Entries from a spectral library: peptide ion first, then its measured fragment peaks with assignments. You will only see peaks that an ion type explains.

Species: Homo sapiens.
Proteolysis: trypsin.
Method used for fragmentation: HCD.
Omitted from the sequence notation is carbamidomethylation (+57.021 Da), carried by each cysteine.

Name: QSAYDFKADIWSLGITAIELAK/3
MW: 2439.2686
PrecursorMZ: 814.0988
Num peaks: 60
129.10 7 y1-18
136.08 12 imm Y
147.11 4 y1
159.09 49 imm W
188.10 6 a2
198.09 8 b2-18
199.07 4 b2-17
201.12 6 y2-17
216.10 12 b2
218.15 7 y2
256.11 3 internal WS-18
258.15 4 internal SLG
269.12 5 b3-18
274.12 4 internal WS
279.10 4 internal YD
287.14 9 b3
314.17 3 internal AIE
331.23 12 y3
343.20 3 internal GITA
350.14 3 internal AYD
415.22 4 internal TAIE
427.26 3 internal AIEL
428.25 5 internal KADI
432.19 5 b4-18
433.17 4 b4-17
460.28 16 y4
504.73 4 b9-18^2
548.20 15 b5-17
565.23 4 b5
573.36 10 y5
644.40 22 y6
654.31 3 b11-18^2
654.81 6 b11-17^2
694.28 8 b6-18
695.27 7 b6-17
697.82 6 b12-18^2
698.31 8 b12-17^2
712.30 3 b6
745.45 56 y7
782.88 4 b14-18^2
783.38 5 b14-17^2
808.10 3 p-18^3
808.43 9 p-17^3
848.43 4 b15^2
858.53 23 y8
890.44 3 b16-17^2
915.55 100 y9
925.46 3 b17-18^2
938.53 3 y17^2
1008.45 4 b9-18
1009.43 15 b9-17
1026.46 4 b9
1028.64 23 y10
1113.10 5 y20^2
1115.67 33 y11
1122.52 15 b10-17
1139.54 8 b10
1156.62 3 y21^2
1301.76 13 y12
1308.59 3 b11-17
Estimated probability: 0.99

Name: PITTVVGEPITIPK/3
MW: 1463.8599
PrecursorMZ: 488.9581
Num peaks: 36
129.10 22 y1-18
130.09 5 y1-17
147.11 16 y1
157.10 13 internal VG
159.08 4 internal GE-28
173.13 2 internal TV-28
183.11 11 internal TV-18
183.15 88 a2
187.07 40 internal GE
187.14 5 internal IT-28
197.13 3 internal IT-18
201.12 2 internal TV
211.14 45 b2
215.14 12 internal IT
226.15 22 y2-18
227.14 2 y2-17
244.16 100 y2
284.16 19 internal TTV-18
286.14 4 internal VGE
294.18 76 b3-18
302.17 2 internal TTV
312.19 76 b3
325.72 3 y6-18^2
334.72 61 y6^2
339.24 3 y3-18
357.25 5 y3
395.23 38 b4-18
413.23 20 b4
425.27 15 internal PITI
440.28 2 y4-18
458.30 33 y4
494.29 49 b5-18
512.31 24 b5
571.38 20 y5
668.43 71 y6
854.50 16 y8
Estimated probability: 0.99

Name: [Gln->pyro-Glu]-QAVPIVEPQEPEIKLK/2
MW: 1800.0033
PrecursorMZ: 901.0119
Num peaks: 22
101.07 28 imm Q
102.06 14 imm E
129.10 100 y1-18
130.09 17 y1-17
147.11 18 y1
155.08 17 a2
242.19 10 y2-18
260.20 10 y2
351.20 9 a4
379.20 35 b4
388.29 14 y3
464.29 40 a5
492.28 32 b5
501.37 12 y4
541.32 24 y9^2
727.47 41 y6
856.50 12 y7
1064.58 5 y9-17
1081.63 83 y9
1192.66 17 y10-18
1210.68 23 y10
1309.73 21 y11
Estimated probability: 0.99

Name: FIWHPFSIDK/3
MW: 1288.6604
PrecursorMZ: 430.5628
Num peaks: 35
110.07 19 imm H
120.08 100 imm F
129.10 8 y1-18
130.09 7 y1-17
147.11 9 y1
159.09 15 imm W
173.13 3 internal SI-28
201.12 3 internal SI
217.13 5 internal PF-28
233.17 32 a2
235.12 1 internal HP
244.13 1 y2-18
245.13 5 internal PF
261.16 1 b2
262.14 10 y2
296.15 7 internal WH-28
314.15 5 internal PFS-18
324.15 35 internal WH
332.16 9 internal PFS
353.69 2 y6^2
375.22 5 y3
413.22 3 y7-18^2
422.22 9 y7^2
437.23 8 internal IWH
445.24 1 internal PFSI
462.26 10 y4
463.22 1 internal FSID
506.75 6 y8-17^2
515.26 1 y8^2
560.27 10 internal PFSID
609.32 9 y5
688.37 3 y6-18
706.38 57 y6
825.43 4 y7-18
843.43 6 y7
Estimated probability: 0.99

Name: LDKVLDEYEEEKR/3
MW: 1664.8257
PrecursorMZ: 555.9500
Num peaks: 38
102.06 32 imm E
112.09 6 imm R-17
136.08 100 imm Y
158.09 7 y1-17
175.12 53 y1
201.12 14 a2
217.08 6 internal DE-28
229.12 14 b2
244.13 12 internal DK
245.08 8 internal DE
265.12 6 internal EY-28
272.15 7 y4-18^2
286.18 4 y2-17
293.11 5 internal EY
303.21 27 y2
336.67 6 y5-18^2
339.20 2 b3-18
343.20 7 internal DKV
358.16 5 internal LDE
427.21 6 y6^2
432.26 18 y3
438.27 4 b4-18
456.28 11 b4
482.73 7 y7-18^2
543.29 6 y4-18
549.24 6 y8^2
561.30 32 y4
605.78 8 y9^2
655.32 7 y10^2
672.33 12 y5-18
673.32 5 y5-17
690.34 33 y5
719.36 4 y11^2
853.40 22 y6
964.44 6 y7-18
982.45 12 y7
1097.47 17 y8
1210.56 15 y9
Estimated probability: 0.99

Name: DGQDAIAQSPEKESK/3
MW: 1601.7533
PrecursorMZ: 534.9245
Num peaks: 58
101.07 100 imm Q
102.06 13 imm E
129.10 69 y1-18
130.09 36 y1-17
145.06 53 a2
147.11 47 y1
155.04 12 b2-18
157.13 42 internal AI-28
159.08 16 internal DA-28
173.06 83 b2
185.13 26 internal AI
186.09 28 internal GQ
187.07 29 internal DA
198.09 12 internal QS-18
200.10 33 internal AQ
216.10 14 internal QS
234.14 83 y2
240.13 16 internal EK-18
244.09 18 internal QD
258.14 18 internal EK
283.10 34 b3-18
284.09 17 b3-17
287.13 16 internal AQS
300.15 47 internal DAI
301.11 40 b3
313.19 5 internal IAQ
315.13 8 internal QDA
345.18 10 y3-18
355.20 14 internal PEK
359.19 16 y6^2
363.19 9 y3
371.19 13 internal DAIA
398.13 9 b4-18
399.11 10 b4-17
402.71 13 y7^2
416.14 16 b4
442.23 5 internal SPEK
457.73 17 y8-18^2
458.22 10 y8-17^2
466.74 11 y8^2
469.17 4 b5-18
470.15 9 b5-17
487.18 15 b5
491.28 17 y4
493.25 12 y9-18^2
502.26 73 y9^2
558.80 36 y10^2
571.27 12 internal PEKES
594.32 27 y11^2
651.83 44 y12^2
707.34 10 y13-17^2
707.85 11 y13-17^2 iso1
717.38 67 y6
786.40 9 y7-18
804.41 83 y7
915.44 23 y8-17
932.46 16 y8
1003.50 49 y9
Estimated probability: 0.99